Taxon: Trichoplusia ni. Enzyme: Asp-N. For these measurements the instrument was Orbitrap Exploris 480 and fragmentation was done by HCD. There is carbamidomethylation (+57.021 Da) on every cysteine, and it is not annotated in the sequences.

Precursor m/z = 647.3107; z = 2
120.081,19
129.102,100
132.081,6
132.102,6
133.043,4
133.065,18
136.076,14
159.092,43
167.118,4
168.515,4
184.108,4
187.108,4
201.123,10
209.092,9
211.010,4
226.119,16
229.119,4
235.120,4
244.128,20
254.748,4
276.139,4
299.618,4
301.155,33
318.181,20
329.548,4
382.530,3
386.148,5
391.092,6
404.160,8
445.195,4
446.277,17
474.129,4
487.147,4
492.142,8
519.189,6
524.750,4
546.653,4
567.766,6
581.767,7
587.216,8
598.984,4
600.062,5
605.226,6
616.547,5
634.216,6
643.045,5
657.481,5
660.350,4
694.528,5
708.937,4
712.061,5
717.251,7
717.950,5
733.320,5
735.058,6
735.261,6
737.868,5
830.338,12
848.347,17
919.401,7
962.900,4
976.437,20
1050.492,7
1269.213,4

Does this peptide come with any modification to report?
The answer is yes: deamidation on N4.

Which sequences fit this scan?
1) DKCN[Deamidated]DTIKWL, probability 99%

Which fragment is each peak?
132.102: y1+; 133.043: imm C(cam); 159.092: imm W; 226.119: b2-H2O+; 244.128: b2+; 318.181: y2+; 386.148: b3-H2O+; 391.092: int(CN[Deamidated]D); 404.160: b3+; 445.195: int(N[Deamidated]DTI); 446.277: y3+; 492.142: int(CN[Deamidated]DT); 519.189: b4+; 581.767: b9++; 634.216: b5+; 717.251: b6-H2O+; 735.261: b6+; 830.338: b7-H2O+; 848.347: b7+; 976.437: b8+; 1050.492: y8+

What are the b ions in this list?
b2, b3, b4, b5, b6, b7, b8 and b9.

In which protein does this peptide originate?
Heat shock 70 kDa protein cognate 4 (LOC113506423, A0A7E5WY23), residues 574 to 583; it is shared, with other genes numbering 2.